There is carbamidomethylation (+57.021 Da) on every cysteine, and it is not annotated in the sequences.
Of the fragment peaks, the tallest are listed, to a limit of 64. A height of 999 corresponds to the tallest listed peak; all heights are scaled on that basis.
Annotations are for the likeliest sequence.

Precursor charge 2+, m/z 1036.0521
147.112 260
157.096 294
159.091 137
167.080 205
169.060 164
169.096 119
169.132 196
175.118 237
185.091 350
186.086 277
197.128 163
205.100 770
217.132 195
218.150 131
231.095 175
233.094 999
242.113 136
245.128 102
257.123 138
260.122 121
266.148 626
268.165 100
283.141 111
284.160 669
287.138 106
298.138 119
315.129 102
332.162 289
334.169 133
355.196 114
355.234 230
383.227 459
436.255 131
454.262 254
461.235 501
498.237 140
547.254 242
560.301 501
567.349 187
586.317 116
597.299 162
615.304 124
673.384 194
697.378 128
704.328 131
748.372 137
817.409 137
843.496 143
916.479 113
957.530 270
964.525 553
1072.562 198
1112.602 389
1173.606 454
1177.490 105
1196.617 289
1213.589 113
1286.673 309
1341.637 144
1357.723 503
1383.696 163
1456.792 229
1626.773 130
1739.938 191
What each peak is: y1 147.112; y2 218.150; y5 461.235; y6 560.301; y7 673.384; y9 843.496; y10 957.530; y11 1072.562; y12 1173.606; y14 1357.723; y15 1456.792; y18 1739.938; b2 233.094; b3 332.162; b5-H2O 498.237; b6-H2O 597.299; a2 205.100; internal VG 157.096; internal PS-H2O 167.080; internal VP-CO 169.132; internal PS 185.091; internal VP 197.128; internal VPS-H2O 266.148; internal VPS 284.160; internal GDAA 315.129; internal VPSV 383.227; internal PSVVA 454.262; internal PSVVAL 567.349
Best match: TMVPSVVALTDNGLIVGDAAK
Match confidence: 99%
PTMs: none; Molecular formula: C90H155N23O30S; Error: -6.5 ppm; Bonds covered: 13 of 20; Protein: Chaperone protein DnaK (dnaK, A0A0K2GIK4); Position in protein: 34-54; Organism: Nitrospira moscoviensis

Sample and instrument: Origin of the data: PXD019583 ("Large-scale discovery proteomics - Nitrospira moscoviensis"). This sample is of Nitrospira moscoviensis origin. Conditions of this sample: run type: fraction series; strain: M-1; genome: NZ_CP011801.1; material: cells; medium: NOB mineral salts medium with nitrite; setting: membrane bioreactor, steady state; extract: soluble protein fraction, high pH reversed-phase fractionated; fraction: high pH fraction 6. Protein cleavage by trypsin. Data acquired on Q Exactive.